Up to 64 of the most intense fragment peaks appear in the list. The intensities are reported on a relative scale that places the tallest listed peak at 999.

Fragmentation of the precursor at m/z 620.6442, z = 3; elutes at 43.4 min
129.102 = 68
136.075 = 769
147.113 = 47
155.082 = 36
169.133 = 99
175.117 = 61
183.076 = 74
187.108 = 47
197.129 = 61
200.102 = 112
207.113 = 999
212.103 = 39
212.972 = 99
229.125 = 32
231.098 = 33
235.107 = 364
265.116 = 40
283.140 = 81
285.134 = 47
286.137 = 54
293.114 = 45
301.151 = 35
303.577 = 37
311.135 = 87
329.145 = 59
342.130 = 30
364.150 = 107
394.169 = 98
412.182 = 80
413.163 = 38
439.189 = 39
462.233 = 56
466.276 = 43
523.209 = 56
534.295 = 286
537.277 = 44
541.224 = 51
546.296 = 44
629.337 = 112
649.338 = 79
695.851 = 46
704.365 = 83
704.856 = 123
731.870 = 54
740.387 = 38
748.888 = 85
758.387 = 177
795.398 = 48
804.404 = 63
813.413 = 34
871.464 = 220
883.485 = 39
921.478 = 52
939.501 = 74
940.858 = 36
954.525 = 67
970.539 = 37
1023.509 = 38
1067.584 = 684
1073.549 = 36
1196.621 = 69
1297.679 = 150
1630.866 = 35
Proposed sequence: AYEAQTEPVLEYYRK 0.99
Modifications: none
Chemical formula: C85H126N20O27
Monoisotopic mass: 1858.9101 Da
Mass error: +0.3 ppm
Share of listed intensity explained: 76%
Backbone bonds with an ion: 11 of 14
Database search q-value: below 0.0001
Order taken from the database: A1-Y2, A4-Q5, Y13-R14
Ion assignments:
- y1 +K, 147.11
- y3 +YR, 466.28
- y4 +Y, 629.34
- y5 +E, 758.39
- y6 +L, 871.46
- y7 +V, 970.54
- y8 +P, 1067.58
- y8++, 534.30
- y9 +E, 1196.62
- y10 +T, 1297.68
- y10++, 649.34
- y12++ +AQ, 748.89
- y13++ +E, 813.41
- b2 +AY, 235.11
- b3 +E, 364.15
- y1-H2O, 129.10
- y11-H2O++, 704.37
- y11-NH3++, 704.86
- y13-H2O++, 804.40
- a2, 207.11
- internal-PV-CO, 169.13
- internal-PV, 197.13
- internal-AQ, 200.10
- internal-TE, 231.10
- internal-YE-CO, 265.12
- internal-AQT-H2O, 283.14
- internal-YE, 293.11
- internal-AQT, 301.15
- internal-EAQ-H2O, 311.14
- internal-EAQ, 329.15
- imm. Y, 136.08

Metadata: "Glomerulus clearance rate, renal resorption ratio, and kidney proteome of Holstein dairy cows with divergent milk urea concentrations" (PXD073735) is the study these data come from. Organism: Bos taurus. The sample: strain: German Holstein; material: kidney cortex and medulla; medium: total mixed ration, 15% crude protein. The protein sample was treated with trypsin for digestion. Data were collected on Q Exactive HF.